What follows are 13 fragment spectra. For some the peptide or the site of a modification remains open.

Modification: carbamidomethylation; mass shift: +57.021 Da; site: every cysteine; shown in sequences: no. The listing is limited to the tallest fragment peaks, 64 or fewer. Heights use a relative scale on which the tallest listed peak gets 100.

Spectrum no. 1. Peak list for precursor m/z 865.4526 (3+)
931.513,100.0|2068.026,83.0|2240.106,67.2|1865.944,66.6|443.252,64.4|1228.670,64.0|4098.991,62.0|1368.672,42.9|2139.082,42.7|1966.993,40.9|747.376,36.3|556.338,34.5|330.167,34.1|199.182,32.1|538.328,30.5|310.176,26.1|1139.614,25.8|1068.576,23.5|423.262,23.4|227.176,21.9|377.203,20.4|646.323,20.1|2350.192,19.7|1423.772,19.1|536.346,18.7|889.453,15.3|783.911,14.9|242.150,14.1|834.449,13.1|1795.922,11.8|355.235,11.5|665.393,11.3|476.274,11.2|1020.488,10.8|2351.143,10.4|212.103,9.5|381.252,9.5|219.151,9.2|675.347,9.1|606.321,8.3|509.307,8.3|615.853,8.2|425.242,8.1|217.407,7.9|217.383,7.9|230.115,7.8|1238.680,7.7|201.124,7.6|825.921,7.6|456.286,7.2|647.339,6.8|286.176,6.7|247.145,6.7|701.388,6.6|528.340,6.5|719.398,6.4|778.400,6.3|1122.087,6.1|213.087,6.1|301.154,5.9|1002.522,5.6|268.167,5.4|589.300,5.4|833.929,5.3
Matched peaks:
y3+ +TEK 377.203
y4+ +V 476.274
y8+ 834.449
y9+ +P 931.513
y10+ +H 1068.576
y11+ +A 1139.614
y12+ +V 1238.680
y14+ +GQ 1423.772
y16++ +QD 833.929
y18+ +AQ 1865.944
y19+ +T 1966.993
y20+ +T 2068.026
y21+ +A 2139.082
y22+ +T 2240.106
y22+++ 747.376
b2+ +LL 227.176
b3+ +Q 355.235
b4+ +T 456.286
y17-NH3++ 889.453
y23-H2O+ 2350.192
y23-NH3+ 2351.143
b5-H2O+ 509.307
a2+ 199.182
internal TV 201.124
internal QT-H2O 212.103
internal QT 230.115
internal LQ 242.150
internal QTA 301.154
internal VTE 330.167
Ranking: {"LLQTATTAQQDGQVAHPTGTVVTEK": "99%"}
Formula: C110H184N32O40 | Intensity explained: 57% | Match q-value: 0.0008 | Protein: Signal transducer and activator of transcription (stat3, A0A8M2BB24) | Residues the ladder does not order: A8-Q9, Q10-D11, G12-Q13, T18-V21, T23-K25

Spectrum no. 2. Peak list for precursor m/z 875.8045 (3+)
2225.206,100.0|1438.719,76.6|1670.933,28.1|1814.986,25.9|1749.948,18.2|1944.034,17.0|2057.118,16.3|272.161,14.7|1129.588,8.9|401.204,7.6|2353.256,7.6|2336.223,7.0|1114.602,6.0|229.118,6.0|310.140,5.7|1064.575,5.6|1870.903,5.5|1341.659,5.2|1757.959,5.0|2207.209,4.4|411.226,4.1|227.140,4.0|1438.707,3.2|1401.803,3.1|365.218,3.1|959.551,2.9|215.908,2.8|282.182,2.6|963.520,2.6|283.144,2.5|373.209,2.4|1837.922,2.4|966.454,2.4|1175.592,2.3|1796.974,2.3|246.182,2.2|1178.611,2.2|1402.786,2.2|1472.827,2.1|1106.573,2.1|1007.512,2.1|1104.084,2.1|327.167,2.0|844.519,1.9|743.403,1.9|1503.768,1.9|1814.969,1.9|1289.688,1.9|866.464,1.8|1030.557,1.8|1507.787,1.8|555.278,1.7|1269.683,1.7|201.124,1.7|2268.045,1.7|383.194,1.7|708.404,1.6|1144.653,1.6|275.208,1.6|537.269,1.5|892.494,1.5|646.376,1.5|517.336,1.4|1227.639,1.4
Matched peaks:
y5++ 272.161
y11+ 1064.575
y19++ 892.494
y24+ 2225.206
b19+ 1757.959
b20+ +G 1814.969
b24++ 1106.573
y24-H2O+ 2207.209
y24-H2O++ 1104.084
b20-H2O+ 1796.974
internal PPGL 365.218
Ranking: {"M(+15.99)GPVGMVGPPGLIGPKGVPGNPGEPGLK": "20%", "MGPVGM(+15.99)VGPPGLIGPKGVPGNPGEPGLK": "20%"}

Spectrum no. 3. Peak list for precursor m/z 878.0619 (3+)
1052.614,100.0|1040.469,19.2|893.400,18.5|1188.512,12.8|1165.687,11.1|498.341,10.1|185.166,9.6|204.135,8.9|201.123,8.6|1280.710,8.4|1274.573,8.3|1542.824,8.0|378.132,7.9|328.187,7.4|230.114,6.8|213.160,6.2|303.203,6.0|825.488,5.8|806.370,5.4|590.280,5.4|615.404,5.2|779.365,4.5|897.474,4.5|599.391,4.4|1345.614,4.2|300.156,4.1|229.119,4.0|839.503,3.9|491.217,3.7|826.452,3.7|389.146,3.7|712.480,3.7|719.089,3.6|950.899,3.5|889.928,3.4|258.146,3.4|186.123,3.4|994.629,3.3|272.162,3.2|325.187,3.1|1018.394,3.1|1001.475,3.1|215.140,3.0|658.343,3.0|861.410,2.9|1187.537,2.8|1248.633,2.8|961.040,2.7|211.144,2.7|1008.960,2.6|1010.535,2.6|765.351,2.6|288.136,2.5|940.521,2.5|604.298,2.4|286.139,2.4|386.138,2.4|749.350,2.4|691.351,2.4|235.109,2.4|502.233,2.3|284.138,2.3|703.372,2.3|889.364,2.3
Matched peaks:
y2+ +GK 204.135
y3+ +V 303.203
y6+ +CDI 691.351
y7+ +D 806.370
y8+ +S 893.400
y9+ +F 1040.469
y10+ +F 1187.537
y11+ +S 1274.573
y12+ +A 1345.614
b10+ 1188.512
y2-H2O+ 186.123
internal VAS 258.146
internal EVA 300.156
internal DIV 328.187
Ranking: {"GLPWSCTQEEVASFFSDCDIVGK": "90%"}
Formula: C115H170N28O39S2 | Intensity explained: 26% | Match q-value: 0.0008 | Protein: Heterogeneous nuclear ribonucleoprotein H3 isoform X1 (hnrnph3, A0AC58H244) | Residues the ladder does not order: G1-E10, C18-I20, G22-K23

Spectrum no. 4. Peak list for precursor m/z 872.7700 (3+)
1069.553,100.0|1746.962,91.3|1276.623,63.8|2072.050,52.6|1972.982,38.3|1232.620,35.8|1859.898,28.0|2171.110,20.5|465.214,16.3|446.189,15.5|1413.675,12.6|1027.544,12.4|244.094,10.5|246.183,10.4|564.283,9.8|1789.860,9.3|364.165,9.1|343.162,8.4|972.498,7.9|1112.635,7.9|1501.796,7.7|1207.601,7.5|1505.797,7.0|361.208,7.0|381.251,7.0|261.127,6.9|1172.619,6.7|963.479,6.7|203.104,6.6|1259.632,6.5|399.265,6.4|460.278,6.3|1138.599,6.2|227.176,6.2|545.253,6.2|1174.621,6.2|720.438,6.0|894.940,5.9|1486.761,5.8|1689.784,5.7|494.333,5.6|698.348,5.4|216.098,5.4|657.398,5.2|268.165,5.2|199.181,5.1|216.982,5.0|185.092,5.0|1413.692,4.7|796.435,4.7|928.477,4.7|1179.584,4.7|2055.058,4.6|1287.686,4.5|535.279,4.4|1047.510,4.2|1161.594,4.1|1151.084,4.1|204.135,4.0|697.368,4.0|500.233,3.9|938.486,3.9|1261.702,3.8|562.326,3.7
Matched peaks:
y2+ +GK 204.135
y3+ +C 364.165
y4+ +T 465.214
y5+ +V 564.283
y9+ 963.479
y11+ +TD 1179.584
y12+ +P 1276.623
y13+ +H 1413.675
y15+ +EF 1689.784
y16++ +V 894.940
y17+ +A 1859.898
y18+ +L 1972.982
y19+ +V 2072.050
y20+ +V 2171.110
y22++ +NE 1207.601
b2+ +TT 203.104
b4+ +NE 446.189
b5+ +V 545.253
y13-H2O++ 698.348
y19-NH3+ 2055.058
b2-H2O+ 185.092
internal TN 216.098
internal NE 244.094
internal NEV 343.162
Ranking: {"TTNEVVLAVEFHPTDANTIVTCGK": "99%"}
Formula: C113H182N30O39S | Intensity explained: 44% | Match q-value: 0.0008 | Protein: Echinoderm microtubule-associated protein-like 4 isoform X1 (eml4, A0AC58H3P8) | Residues the ladder does not order: N3-E4, E10-F11, T14-D15, A16-I19, G23-K24

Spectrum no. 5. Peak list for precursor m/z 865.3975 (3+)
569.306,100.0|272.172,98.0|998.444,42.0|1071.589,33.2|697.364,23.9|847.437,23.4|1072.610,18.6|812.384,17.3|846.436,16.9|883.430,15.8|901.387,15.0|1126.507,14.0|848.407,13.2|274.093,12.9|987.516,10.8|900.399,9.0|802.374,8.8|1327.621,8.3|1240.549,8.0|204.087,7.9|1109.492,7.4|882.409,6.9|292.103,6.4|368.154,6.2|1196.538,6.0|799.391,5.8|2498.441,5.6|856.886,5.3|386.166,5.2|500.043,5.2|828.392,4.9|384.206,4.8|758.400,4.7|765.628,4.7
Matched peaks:
y2+ +PR 272.172
y5+ +PAE 569.306
y6+ +Q 697.364
y7+ +D 812.384
y8+ +A 883.430
y9+ +D 998.444
y10+ +Q 1126.507
y11+ +N 1240.549
b11+ 900.399
b15+ 1196.538
y10-NH3+ 1109.492
b5-H2O+ 386.166
b11-H2O+ 882.409
Ranking: {"ASSASPSSGPAPAGAASNQDADQPAEPR": "90%"}
Formula: C104H164N34O44 | Intensity explained: 61% | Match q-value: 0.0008 | Protein: COP9 constitutive photomorphogenic homolog subunit 7A (cops7a, F6PBL6) | Residues the ladder does not order: A1-A11, P12-A15, A16-S17, P24-E26, P27-R28

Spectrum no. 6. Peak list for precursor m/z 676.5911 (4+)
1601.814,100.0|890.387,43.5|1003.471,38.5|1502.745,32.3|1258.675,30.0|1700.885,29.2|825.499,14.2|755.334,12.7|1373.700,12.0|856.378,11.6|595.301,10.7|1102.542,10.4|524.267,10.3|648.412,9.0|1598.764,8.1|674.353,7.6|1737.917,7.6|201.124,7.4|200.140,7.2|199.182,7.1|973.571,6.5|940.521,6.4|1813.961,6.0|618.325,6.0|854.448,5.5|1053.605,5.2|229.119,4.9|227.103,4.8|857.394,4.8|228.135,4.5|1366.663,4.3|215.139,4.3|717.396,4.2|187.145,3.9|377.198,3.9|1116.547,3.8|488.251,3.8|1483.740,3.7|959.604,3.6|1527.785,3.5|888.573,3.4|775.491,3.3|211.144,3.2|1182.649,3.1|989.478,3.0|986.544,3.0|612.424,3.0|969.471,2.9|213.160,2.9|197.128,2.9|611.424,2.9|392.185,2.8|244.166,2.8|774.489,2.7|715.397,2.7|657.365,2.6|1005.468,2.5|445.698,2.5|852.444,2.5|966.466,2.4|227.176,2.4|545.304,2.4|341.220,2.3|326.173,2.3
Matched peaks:
y4+ 545.304
y5+ +E 674.353
y8+ +DTV 989.478
y10+ +LR 1258.675
y11+ +D 1373.700
y12+ +E 1502.745
y13+ +V 1601.814
y14+ +V 1700.885
y15+ +L 1813.961
b8+ 890.387
b8++ 445.698
b9+ +L 1003.471
b10+ +V 1102.542
internal TV 201.124
internal LV 213.160
internal DL 229.119
Ranking: {"STSREDVDLVVEDLRDTVEQLER": "90%"}
Formula: C111H187N33O45 | Intensity explained: 58% | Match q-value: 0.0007 | Protein: Selenocysteine lyase (scly, A8WFT4) | Residues the ladder does not order: S1-D8, L14-R15, D16-V18, Q20-R23

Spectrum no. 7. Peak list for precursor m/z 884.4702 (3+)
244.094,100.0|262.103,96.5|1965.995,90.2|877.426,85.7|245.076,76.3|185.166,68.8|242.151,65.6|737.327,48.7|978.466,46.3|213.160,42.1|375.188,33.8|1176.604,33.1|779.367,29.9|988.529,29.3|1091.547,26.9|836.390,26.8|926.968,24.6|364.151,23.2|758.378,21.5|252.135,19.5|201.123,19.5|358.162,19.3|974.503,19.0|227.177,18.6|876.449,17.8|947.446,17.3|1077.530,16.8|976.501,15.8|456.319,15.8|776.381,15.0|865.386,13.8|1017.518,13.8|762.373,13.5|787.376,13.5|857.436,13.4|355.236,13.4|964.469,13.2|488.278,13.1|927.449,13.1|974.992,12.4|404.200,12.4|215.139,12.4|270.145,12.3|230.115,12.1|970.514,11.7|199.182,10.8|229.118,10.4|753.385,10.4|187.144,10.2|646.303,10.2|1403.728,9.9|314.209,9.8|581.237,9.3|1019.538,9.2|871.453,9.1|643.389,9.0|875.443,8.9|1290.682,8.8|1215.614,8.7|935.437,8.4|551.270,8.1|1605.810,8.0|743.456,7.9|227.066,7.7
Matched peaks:
y2+ +QD 262.103
y3+ +L 375.188
y4+ +L 488.278
b2+ +VI 213.160
b3+ +T 314.209
b7+ 762.373
b8+ +L 875.443
b9+ +L 988.529
b16++ 876.449
b18+ +VD 1965.995
y2-H2O+ 244.094
y2-NH3+ 245.076
y3-NH3+ 358.162
b8-H2O+ 857.436
b9-H2O+ 970.514
b18-H2O++ 974.503
b18-NH3++ 974.992
a2+ 185.166
internal IT-CO 187.144
internal LL-CO 199.182
internal IT 215.139
internal LL 227.177
internal LQ 242.151
internal LLQ 355.236
internal TFD 364.151
Ranking: {"VITFDGELLLQGVHDNVDVVLLQD": "90%"}
Formula: C119H191N29O39 | Intensity explained: 54% | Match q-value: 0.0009 | Protein: Costars family protein ABRACL (abracl, Q6TGV7) | Residues the ladder does not order: V1-I2, F4-E7, L10-N16, V17-D18, Q23-D24

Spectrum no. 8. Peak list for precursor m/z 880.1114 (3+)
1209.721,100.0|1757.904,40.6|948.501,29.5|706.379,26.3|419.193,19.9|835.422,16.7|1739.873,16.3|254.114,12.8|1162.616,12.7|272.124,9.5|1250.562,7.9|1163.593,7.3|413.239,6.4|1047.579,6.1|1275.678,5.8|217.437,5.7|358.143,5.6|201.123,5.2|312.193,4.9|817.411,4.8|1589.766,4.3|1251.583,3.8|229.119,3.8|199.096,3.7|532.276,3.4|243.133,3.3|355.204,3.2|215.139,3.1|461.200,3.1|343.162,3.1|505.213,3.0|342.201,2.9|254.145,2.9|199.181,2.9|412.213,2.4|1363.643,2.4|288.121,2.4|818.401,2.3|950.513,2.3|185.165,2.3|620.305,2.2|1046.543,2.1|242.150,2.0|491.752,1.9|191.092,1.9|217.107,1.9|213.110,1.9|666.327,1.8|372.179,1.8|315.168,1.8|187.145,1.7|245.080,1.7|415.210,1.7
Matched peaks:
y6+ 706.379
y7+ +E 835.422
y8+ +I 948.501
y9+ +V 1047.579
y10+ +D 1162.616
y11+ +L 1275.678
b2+ +EV 229.119
b10+ 1250.562
b11+ +I 1363.643
y7-H2O+ 817.411
y7-NH3+ 818.401
b3-H2O+ 358.143
b4-H2O+ 505.213
a2+ 201.123
internal ILD 342.201
internal ELE 372.179
Ranking: {"EVM(+15.99)FLNELEEILDVIEPSEFVK": "90%"}
Formula: C120H188N24O40S | Intensity explained: 32% | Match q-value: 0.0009 | Residues the ladder does not order: E1-V2, M3-E10, P17-K22

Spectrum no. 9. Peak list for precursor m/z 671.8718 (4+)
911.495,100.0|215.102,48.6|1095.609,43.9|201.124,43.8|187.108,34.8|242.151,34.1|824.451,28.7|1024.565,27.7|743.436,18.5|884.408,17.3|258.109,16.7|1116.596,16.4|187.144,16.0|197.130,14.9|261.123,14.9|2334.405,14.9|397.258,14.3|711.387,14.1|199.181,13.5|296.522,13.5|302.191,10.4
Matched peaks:
y3+ +LHK 397.258
y6+ +QGE 711.387
y7+ +I 824.451
y8+ +S 911.495
y9+ +L 1024.565
y10+ +A 1095.609
b2+ +VD 215.102
a2+ 187.108
internal VP 197.130
internal LS 201.124
internal LQ 242.151
Ranking: {"VDESVPHALLSSILQALSIQGELHK": "90%"}
Formula: C119H198N32O38 | Intensity explained: 73% | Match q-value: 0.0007 | Protein: Centromere/kinetochore protein zw10 homolog (zw10, Q803G9) | Residues the ladder does not order: V1-D2, E3-Q15, Q20-E22, L23-K25

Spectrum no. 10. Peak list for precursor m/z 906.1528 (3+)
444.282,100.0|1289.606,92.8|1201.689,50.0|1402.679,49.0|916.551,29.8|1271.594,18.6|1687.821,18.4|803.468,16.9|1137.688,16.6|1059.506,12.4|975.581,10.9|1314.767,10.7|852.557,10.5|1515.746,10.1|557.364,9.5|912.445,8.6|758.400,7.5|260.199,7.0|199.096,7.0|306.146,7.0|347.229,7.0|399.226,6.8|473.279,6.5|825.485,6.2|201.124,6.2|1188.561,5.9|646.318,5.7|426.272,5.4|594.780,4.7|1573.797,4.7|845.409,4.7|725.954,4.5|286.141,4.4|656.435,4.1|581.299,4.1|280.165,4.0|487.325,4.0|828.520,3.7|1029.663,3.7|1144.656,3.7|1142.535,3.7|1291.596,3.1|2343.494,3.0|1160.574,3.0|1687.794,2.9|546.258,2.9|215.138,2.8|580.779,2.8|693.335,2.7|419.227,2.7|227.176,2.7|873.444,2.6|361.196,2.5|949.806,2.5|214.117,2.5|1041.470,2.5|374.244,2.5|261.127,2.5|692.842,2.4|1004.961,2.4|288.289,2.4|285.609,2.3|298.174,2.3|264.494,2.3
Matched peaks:
y2+ +IK 260.199
y3+ +S 347.229
y4+ +P 444.282
y5+ +I 557.364
y6+ +V 656.435
y7+ +M(+15.99) 803.468
y8+ +I 916.551
y10+ +DI 1144.656
y11+ +G 1201.689
y12+ +L 1314.767
b8+ 912.445
b9+ +F 1059.506
b10+ +T 1160.574
b10++ 580.779
b11+ +E 1289.606
b12+ +L 1402.679
b13+ +L 1515.746
b13++ 758.400
b15+ +GD 1687.821
y4-H2O+ 426.272
y8-CH4SO+ 852.557
y11-CH4SO+ 1137.688
b10-H2O+ 1142.535
b11-H2O+ 1271.594
b12-H2O++ 692.842
b12-NH3++ 693.335
internal SI 201.124
internal LL 227.176
internal IM(+15.99) 261.127
internal IPS-H2O 280.165
internal LGD 286.141
internal IPS 298.174
internal LLGD 399.226
internal IIM(+15.99)V 473.279
Ranking: {"TPEEIRDAFTELLGDIIM(+15.99)VIPSIK": "99%"}
Formula: C122H202N28O39S | Intensity explained: 82% | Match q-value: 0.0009 | Protein: Carboxylic ester hydrolase (ces3, Q1LUZ9) | Residues the ladder does not order: T1-A8, I23-K24

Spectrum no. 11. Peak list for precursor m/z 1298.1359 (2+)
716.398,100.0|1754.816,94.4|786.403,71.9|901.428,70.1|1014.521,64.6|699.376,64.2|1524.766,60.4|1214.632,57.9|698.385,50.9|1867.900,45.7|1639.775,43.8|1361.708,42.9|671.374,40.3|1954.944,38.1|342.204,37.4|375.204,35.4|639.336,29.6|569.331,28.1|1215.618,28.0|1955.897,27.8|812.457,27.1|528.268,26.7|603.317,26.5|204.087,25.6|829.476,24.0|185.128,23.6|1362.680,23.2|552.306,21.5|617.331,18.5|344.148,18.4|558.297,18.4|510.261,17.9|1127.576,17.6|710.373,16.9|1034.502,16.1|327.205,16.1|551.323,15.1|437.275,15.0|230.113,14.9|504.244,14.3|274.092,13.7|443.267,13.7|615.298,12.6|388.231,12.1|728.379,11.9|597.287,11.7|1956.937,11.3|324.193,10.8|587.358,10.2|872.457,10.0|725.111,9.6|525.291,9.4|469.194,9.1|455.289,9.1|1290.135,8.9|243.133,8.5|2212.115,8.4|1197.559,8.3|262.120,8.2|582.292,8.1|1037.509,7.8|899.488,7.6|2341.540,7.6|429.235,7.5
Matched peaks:
y3+ +NVR 388.231
y4+ +H 525.291
y5+ +N 639.336
y6+ +F 786.403
y7+ +D 901.428
y8+ +I 1014.521
y10+ +SI 1214.632
y11+ +F 1361.708
y12+ +Y 1524.766
y13+ +D 1639.775
y14+ +D 1754.816
y15+ +I 1867.900
y16+ +S 1954.944
y17++ +L 1034.502
b2+ +AI 185.128
b5+ +LDD 528.268
b7+ +LS 728.379
b17+ 1956.937
y20-NH3++ 1197.559
b5-H2O+ 510.261
b7-H2O+ 710.373
internal FN 262.120
internal ILD 342.204
internal LDD 344.148
internal DLSI 429.235
Ranking: {"AILDDLSIDDYFSIIDFNHNVR": "99%"}
Formula: C117H175N29O38 | Intensity explained: 51% | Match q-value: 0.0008 | Protein: Inter-alpha-trypsin inhibitor heavy chain 2 (itih2, Q5RH29) | Residues the ladder does not order: A1-I2, L3-D5, S13-I14, N20-R22

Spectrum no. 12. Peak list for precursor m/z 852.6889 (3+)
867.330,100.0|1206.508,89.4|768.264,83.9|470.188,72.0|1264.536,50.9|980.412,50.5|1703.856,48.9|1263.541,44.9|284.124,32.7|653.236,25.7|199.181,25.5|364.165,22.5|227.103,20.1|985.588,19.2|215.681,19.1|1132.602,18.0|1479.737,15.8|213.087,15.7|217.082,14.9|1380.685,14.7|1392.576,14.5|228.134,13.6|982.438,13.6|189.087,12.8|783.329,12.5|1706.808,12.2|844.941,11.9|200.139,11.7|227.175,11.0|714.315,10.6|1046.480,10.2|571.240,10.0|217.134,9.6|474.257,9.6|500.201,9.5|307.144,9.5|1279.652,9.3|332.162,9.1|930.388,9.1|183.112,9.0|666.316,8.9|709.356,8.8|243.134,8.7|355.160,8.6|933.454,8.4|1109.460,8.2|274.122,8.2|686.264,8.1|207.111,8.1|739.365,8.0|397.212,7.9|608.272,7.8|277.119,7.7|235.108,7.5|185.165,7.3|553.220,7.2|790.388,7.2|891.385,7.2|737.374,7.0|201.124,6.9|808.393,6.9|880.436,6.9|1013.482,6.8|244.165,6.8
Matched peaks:
y2+ +CK 307.144
y3+ +G 364.165
y5+ +CE 653.236
y6+ +D 768.264
y7+ +V 867.330
y8+ +I 980.412
y9+ +E 1109.460
y10+ +P 1206.508
y11+ +G 1263.541
y12+ +E 1392.576
b2+ +SE 217.082
b5+ +PDA 500.201
b6+ +A 571.240
b7+ +D 686.264
b8+ +P 783.329
b9+ +F 930.388
b6-H2O+ 553.220
a2+ 189.087
internal FS-CO 207.111
internal PD 213.087
internal EP 227.103
internal FS 235.108
internal EI 243.134
internal FE 277.119
internal PDA 284.124
internal PFS 332.162
internal PDAA 355.160
internal GPEI 397.212
internal PDAAD 470.188
internal PFSFE 608.272
internal PEIVDC 714.315
y11+ 13C 1264.536
Ranking: {"SEPDAADPFSFEGPEIVDCEGCK": "99%"}
Formula: C108H158N26O42S2 | Intensity explained: 67% | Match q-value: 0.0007 | Protein: Nucleosome assembly protein 1-like 4a (nap1l4a, A0A2R8Q4J7) | Residues the ladder does not order: S1-E2, P3-A5, S10-F11, C19-E20, C22-K23

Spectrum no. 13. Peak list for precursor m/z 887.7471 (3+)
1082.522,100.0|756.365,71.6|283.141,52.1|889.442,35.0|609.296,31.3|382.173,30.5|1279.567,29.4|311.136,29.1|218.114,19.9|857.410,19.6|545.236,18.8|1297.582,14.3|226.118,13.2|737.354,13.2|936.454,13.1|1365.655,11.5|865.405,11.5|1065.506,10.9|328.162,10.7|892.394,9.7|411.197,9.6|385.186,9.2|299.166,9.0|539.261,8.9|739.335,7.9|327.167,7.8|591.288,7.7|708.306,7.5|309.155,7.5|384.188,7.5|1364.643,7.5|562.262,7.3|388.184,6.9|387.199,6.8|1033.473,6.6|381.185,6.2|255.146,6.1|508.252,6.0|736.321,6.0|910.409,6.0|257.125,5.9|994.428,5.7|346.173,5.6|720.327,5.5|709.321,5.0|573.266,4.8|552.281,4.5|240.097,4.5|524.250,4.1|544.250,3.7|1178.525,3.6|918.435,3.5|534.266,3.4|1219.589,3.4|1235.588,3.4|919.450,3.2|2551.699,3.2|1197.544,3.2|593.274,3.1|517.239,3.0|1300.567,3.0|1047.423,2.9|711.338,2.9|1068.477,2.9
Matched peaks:
y2+ +AQ 218.114
y3+ +Q 346.173
y7+ 756.365
y8+ +T 857.410
y11+ +PGA 1082.522
b2+ +QQ 257.125
b3+ +A 328.162
b5+ +AY 562.262
b8+ +YGQ 910.409
b10+ +TG 1068.477
b12+ +QT 1297.582
y7-NH3+ 739.335
y11-NH3+ 1065.506
b2-NH3+ 240.097
b3-NH3+ 311.136
b4-H2O+ 381.185
b4-NH3+ 382.173
b5-H2O+ 544.250
b5-NH3+ 545.236
b6-NH3+ 708.306
b8-H2O+ 892.394
b9-NH3+ 994.428
b11-H2O+ 1178.525
b12-H2O+ 1279.567
a5+ 534.266
internal QP 226.118
internal PGQ 283.141
internal QTP-H2O 309.155
internal QTP 327.167
internal GQTP 384.188
internal GQQA 385.186
internal TGQT 388.184
internal PQGQ 411.197
internal PGQPGA 508.252
internal PQGQQ 539.261
internal PGATPQ 552.281
Ranking: {"QQAAYYGQTGQTPGQPGATPQGQQAQ": "90%"}
Formula: C112H169N35O41 | Intensity explained: 72% | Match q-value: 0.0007 | Protein: Far upstream element-binding protein 2 (khsrp, A0A8M1ND02) | Residues the ladder does not order: A4-Y5, Y6-Q8, T9-G10, Q11-T12, P13-Q15, P16-A18, P20-Q23, A25-Q26

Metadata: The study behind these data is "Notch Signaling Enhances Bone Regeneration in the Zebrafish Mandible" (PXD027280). Sample organism: Danio rerio. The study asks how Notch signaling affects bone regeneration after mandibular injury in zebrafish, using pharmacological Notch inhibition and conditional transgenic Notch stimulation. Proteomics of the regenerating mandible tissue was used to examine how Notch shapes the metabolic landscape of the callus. The proteins had been digested by trypsin. What were the spectra measured on? Q Exactive HF. Peaks come from MaxQuant's processed lists, in which most multiply charged fragments are given as 1+.